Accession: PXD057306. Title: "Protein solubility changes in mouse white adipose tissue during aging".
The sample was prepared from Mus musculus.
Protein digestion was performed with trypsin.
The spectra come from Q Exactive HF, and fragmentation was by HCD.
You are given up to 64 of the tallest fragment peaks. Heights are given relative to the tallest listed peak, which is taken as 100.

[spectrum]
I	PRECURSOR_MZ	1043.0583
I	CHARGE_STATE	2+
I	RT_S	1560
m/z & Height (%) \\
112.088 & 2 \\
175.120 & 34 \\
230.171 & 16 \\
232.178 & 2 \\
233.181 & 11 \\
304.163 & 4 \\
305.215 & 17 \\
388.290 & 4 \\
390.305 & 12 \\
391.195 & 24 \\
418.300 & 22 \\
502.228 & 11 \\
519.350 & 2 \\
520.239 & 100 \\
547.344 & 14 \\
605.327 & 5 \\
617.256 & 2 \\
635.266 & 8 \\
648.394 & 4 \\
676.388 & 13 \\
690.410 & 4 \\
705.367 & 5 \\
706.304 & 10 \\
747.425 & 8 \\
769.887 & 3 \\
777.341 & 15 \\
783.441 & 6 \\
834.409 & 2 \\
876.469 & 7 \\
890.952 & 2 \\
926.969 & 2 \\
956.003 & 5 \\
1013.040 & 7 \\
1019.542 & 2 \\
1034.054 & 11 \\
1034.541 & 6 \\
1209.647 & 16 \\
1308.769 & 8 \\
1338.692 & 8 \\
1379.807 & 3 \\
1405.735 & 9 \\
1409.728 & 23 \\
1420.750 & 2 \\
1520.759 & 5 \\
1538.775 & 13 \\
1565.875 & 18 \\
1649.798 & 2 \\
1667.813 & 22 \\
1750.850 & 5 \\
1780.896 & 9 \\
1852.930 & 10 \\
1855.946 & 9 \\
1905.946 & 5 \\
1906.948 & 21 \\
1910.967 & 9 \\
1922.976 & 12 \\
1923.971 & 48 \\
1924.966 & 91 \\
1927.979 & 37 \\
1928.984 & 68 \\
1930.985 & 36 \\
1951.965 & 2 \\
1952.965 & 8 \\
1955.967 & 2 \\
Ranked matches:
#1 (+304.21)-LEEAEK(+304.21)AADESER (0.99)
Calculated mass: 2084.0883 Da
Intensity explained: 53%
Cleavages seen: 12 of 12
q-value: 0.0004
Measured neutral mass: 2084.102 Da
Peak assignments:
ion	m/z
y4	520.239
y1	175.120
y3	391.195
y10	1409.728
y12	1667.813
b1	418.300
b9	1565.875
intact tag	305.215
y8	1209.647
y7	777.341
b2	547.344
b3	676.388
y11	1538.775
a1	390.305
y4-H2O	502.228
p-H2O^2	1034.054
y6	706.304
b6	1308.769
y5	635.266
b4	747.425
y9	1338.692
b5	876.469
p-NH3^2	1034.541
b9^2	783.441
y10^2	705.367
b12^2	956.003
y11-H2O	1520.759
y8^2	605.327
b7^2	690.410
y2	304.163
a3	648.394
y11^2	769.887
b7	1379.807
y12^2	834.409
a2	519.350
immonium R-NH3	112.088
y12-H2O	1649.798
y5-H2O	617.256